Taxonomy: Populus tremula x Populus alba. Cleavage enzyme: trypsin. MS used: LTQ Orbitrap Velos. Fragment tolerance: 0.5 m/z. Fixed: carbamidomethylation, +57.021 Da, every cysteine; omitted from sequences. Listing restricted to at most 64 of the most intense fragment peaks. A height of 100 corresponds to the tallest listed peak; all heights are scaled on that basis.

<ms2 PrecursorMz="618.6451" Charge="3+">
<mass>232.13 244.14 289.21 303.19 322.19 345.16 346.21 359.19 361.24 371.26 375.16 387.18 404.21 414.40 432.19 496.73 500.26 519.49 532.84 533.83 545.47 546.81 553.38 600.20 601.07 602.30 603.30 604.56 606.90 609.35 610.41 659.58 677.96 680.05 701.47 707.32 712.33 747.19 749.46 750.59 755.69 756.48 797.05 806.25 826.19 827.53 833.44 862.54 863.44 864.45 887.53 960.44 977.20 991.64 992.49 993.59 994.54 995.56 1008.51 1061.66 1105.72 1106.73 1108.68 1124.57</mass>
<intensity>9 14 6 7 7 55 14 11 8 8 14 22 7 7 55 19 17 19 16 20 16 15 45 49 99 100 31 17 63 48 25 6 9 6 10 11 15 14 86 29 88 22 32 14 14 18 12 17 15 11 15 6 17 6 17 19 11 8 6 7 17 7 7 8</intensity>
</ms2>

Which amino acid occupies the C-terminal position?
K = lysine.

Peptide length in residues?
Residue count: 16.

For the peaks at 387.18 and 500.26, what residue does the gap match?
Measured gap 113.08 versus residue mass 113.08: a match to leucine or isoleucine (L/I).

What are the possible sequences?
KEELSM[Oxidation]EEIFGLSTPK
Chance of being right: 0.99
Runners-up: none close

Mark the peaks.
244.14  y2
345.16  y3
359.19  a3
375.16  y7++
387.18  b3
432.19  y4
496.73  b8++ or y9++
500.26  b4
545.47  y5
553.38  b9++
602.30  y6
603.30  y6 isotope
677.96  y12++
712.33  b12++
749.46  y7
750.59  y7 isotope
755.69  b13++
797.05  b14-H2O++
862.54  y8
991.64  y9
992.49  b8

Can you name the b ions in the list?
b3, b4, b8, b9, b12 and b13.